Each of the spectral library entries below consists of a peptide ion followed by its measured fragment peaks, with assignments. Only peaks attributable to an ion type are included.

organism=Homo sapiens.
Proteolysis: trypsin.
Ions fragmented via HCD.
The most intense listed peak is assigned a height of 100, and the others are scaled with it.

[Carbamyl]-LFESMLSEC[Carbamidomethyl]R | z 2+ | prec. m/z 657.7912
199.071 3 ES-18 internal
217.081 2 ES internal
219.079 2 SM internal
249.123 11 FE-28 internal
276.170 2 a2
277.118 25 FE internal
304.165 36 b2
318.121 4 y2-17
335.149 28 y2
346.139 21 FES-18 internal
364.150 13 FES internal
433.208 16 b3
446.178 1 y3-18
464.192 17 y3
492.245 1 a4
502.229 38 b4-18
520.239 14 b4
534.200 4 y4-17
551.223 83 y4
570.743 3 y9-18^2
633.266 9 b5-18
651.283 1 b5
664.307 68 y5
777.332 2 y6-18
795.347 39 y6
864.366 5 y7-18
882.379 100 y7
993.408 11 y8-18
1011.421 58 y8
1140.475 4 b9
1158.489 41 y9
Confidence: near certain, 99%

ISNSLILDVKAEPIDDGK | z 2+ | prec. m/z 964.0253
129.102 8 y1-18
147.113 2 y1
186.124 2 y2-18
201.124 8 b2
202.082 6 SN internal
204.135 27 y2
271.104 7 SNS-18 internal
289.114 6 SNS internal
296.197 8 SLI-18 internal
297.156 6 b3-18
314.207 5 SLI internal
315.166 11 b3
319.162 22 y3
374.203 5 a4
384.188 30 b4-18
385.172 5 b4-17
402.199 33 b4
427.292 4 SLIL internal
428.251 6 NSLI internal
434.189 24 y4
441.198 7 PIDD internal
441.272 2 ILDV internal
487.288 20 a5
497.272 28 b5-18
498.253 8 b5-17
515.283 43 b5
547.274 5 y5
600.373 7 a6
610.357 11 b6-18
611.342 10 b6-17
626.318 10 y6-18
628.368 21 b6
644.326 100 y6
650.344 5 y12^2
706.885 7 y13^2
724.424 4 b7-17
741.451 4 b7
755.357 11 y7-18
763.431 5 y14^2
773.365 12 y7
806.945 5 y15^2
826.390 2 y8-18
844.407 38 y8
856.477 7 b8
863.967 11 y16^2
907.483 12 y17^2
938.530 2 b9-17
954.488 4 y9-18
955.019 9 precursor-18^2
955.525 14 precursor-18^2 iso1
972.502 37 y9
1053.555 4 y10-18
1071.570 45 y10
1136.664 2 b11-18
1154.683 12 b11
1168.586 4 y11-18
1186.596 55 y11
1281.666 10 y12-18
1283.722 22 b12
1299.681 82 y12
1394.758 6 y13-18
1412.766 38 y13
1493.867 2 b14
1525.851 7 y14
1608.889 6 b15
1612.888 3 y15
1723.916 6 b16
Confidence: near certain, 99%

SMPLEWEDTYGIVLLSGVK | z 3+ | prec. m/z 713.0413
130.088 4 y1-17
136.077 51 immonium Y
147.114 6 y1
183.151 11 PL-28 internal
185.166 4 IV-28 internal
191.087 29 a2
211.146 15 PL internal
213.162 4 IV internal
219.081 10 b2
221.093 2 YG internal
270.184 6 GIV internal
303.206 16 y3
316.134 4 b3
340.189 36 PLE internal
357.216 5 LSGV internal
383.266 3 GIVL internal
390.238 32 y4
431.158 4 WED internal
503.323 51 y5
526.271 13 PLEW internal
558.271 10 b5
616.407 61 y6
655.311 18 PLEWE internal
715.478 100 y7
770.342 19 PLEWED internal
828.564 15 y8
873.396 4 b7
885.581 65 y9
960.019 4 y17^2
1048.654 14 y10
1264.735 13 y12
1309.548 6 b11
Confidence: near certain, 99%

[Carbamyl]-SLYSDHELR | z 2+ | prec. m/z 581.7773
277.655 6 y4^2
288.202 20 y2
335.168 4 y5^2
364.186 3 LYS internal
378.684 17 y6^2
407.191 5 b3
417.247 8 y3
451.212 6 y7-18^2
451.704 2 y7-17^2
460.216 48 y7^2
469.164 2 SDHE internal
507.747 2 y8-18^2
516.759 21 y8^2
554.304 43 y4
573.261 16 precursor-17^2
669.328 28 y5
738.353 5 y6-18
739.341 5 y6-17
756.361 100 y6
875.350 4 b7
901.414 6 y7-18
919.424 82 y7
1032.503 7 y8
Confidence: near certain, 99%

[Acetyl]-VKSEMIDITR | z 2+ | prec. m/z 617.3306
175.119 5 y1
253.155 11 b2-17
259.142 1 y2-17
270.182 53 b2
276.167 5 y2
357.214 13 b3
389.251 14 y3
468.245 2 b4-18
486.257 2 b4
504.280 15 y4
608.325 2 precursor-18^2
748.402 12 y6
859.427 1 y7-18
877.447 14 y7
946.459 6 y8-18
964.477 100 y8
Confidence: very likely, 95%